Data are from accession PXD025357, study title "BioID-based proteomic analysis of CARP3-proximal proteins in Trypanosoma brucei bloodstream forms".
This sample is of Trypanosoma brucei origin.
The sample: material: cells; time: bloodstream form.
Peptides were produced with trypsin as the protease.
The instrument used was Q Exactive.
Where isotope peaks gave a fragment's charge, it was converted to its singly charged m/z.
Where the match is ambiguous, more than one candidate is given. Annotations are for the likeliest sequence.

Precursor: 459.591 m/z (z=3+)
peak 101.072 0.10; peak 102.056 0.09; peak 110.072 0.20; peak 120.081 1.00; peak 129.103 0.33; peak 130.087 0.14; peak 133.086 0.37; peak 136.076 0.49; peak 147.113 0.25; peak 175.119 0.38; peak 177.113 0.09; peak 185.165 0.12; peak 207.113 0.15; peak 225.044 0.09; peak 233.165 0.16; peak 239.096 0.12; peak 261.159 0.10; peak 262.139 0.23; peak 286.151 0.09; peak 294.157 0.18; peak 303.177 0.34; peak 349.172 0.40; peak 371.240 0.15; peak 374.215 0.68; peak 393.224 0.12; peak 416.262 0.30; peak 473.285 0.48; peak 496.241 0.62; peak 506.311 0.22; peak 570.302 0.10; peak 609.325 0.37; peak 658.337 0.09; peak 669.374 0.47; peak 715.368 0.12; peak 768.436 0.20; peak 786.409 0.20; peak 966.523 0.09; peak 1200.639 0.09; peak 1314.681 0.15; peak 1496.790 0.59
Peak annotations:
147.113 → y_1
262.139 → y_2
349.172 → y_3
496.241 → y_4
609.325 → y_5
294.157 → b_3
393.224 → b_4
506.311 → b_5
669.374 → b_6
768.436 → b_7
130.087 → y_1-NH3
966.523 → y_8-H2O
129.103 → a_2
233.165 → internal LF-CO
261.159 → internal LF
110.072 → imm. H
120.081 → imm. F
136.076 → imm. Y
Candidates, best first:
1. VGHVLYVLFSDK - 99%
Elemental formula: C66H101N15O17 | Theoretical neutral mass: 1375.7500 Da | Intensity explained: 53% | Cleavages seen: 9 of 11 | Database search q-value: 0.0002 | Source protein: Metal binding protein (Tb11.52.0013, Q382P1)